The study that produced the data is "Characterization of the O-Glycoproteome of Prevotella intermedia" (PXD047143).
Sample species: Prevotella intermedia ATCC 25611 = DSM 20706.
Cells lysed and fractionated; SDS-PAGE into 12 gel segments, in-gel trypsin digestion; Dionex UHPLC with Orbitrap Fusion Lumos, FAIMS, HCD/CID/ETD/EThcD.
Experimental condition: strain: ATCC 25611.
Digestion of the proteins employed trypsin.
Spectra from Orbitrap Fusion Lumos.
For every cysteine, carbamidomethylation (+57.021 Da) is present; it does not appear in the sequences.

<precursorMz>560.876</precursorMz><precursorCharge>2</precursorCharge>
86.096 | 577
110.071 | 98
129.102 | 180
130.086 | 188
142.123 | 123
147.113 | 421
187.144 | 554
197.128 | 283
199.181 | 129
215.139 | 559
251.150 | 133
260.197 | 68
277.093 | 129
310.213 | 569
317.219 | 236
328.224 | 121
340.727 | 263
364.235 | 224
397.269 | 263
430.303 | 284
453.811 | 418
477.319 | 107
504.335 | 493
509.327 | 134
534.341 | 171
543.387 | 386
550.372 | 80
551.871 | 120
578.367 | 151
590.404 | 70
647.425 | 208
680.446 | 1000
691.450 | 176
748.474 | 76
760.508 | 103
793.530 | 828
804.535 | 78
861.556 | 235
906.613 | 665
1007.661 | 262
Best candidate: LTLLHLLGIK (99%)
Theoretical neutral mass: 1119.7380 Da | Matched intensity: 90% | Bond coverage: 9 of 9 | Observed mass: 1119.737 Da
Peak assignments: 147.11 y1 | 260.20 y2 | 317.22 y3 | 430.30 y4 | 543.39 y5 | 680.45 y6 | 340.73 y6^2 | 793.53 y7 | 397.27 y7^2 | 906.61 y8 | 453.81 y8^2 | 1007.66 y9 | 504.34 y9^2 | 215.14 b2 | 328.22 b3 | 578.37 b5 | 691.45 b6 | 804.54 b7 | 861.56 b8 | 129.10 y1-18 | 130.09 y1-17 | 197.13 b2-18 | 310.21 b3-18 | 187.14 a2 | 550.37 a5 | 551.87 p-18^2 | 251.15 internal LH | 364.24 internal LLH | 477.32 internal LLHL | 86.10 imm. L/I | 110.07 imm. H